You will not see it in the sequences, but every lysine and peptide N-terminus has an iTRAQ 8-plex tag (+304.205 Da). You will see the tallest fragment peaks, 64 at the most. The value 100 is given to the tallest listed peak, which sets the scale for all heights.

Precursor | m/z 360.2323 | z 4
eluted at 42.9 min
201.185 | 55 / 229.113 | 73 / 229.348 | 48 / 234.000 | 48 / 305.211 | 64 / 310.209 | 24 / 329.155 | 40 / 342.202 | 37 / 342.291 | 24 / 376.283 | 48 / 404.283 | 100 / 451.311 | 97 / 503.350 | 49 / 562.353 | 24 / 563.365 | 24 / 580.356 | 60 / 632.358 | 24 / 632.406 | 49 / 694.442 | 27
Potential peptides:
* VVELLEK (99%)
Modifications: only the fixed ones; Formula: C52[13C]14H116N14[15N]2O18; Precursor mass error: -4.4 ppm; Matched intensity: 58%; Protein match: ArsR family transcriptional regulator (TEU_09665, A0A097QVT3); Position in protein: 3-9; Organism: Thermococcus eurythermalis; Residues whose order the peaks leave open: none
Interpreted peaks:
b_1	404.283
y_1	451.311
cleaved tag	305.211
y_2	580.356
b_2	503.350
b_3	632.406
a_1	376.283
VEL internal	342.202
y_2-H2O	562.353

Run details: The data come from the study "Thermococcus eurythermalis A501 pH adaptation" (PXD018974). Source species: Thermococcus eurythermalis. Experimental condition: strain: A501; material: cells; medium: Thermococcales rich medium; time: mid-exponential phase; mixed conditions: pH 4, pH 7 (control), pH 9; genome: CP008887-CP008888. The protease here was trypsin. The measurements were made on TripleTOF 5600.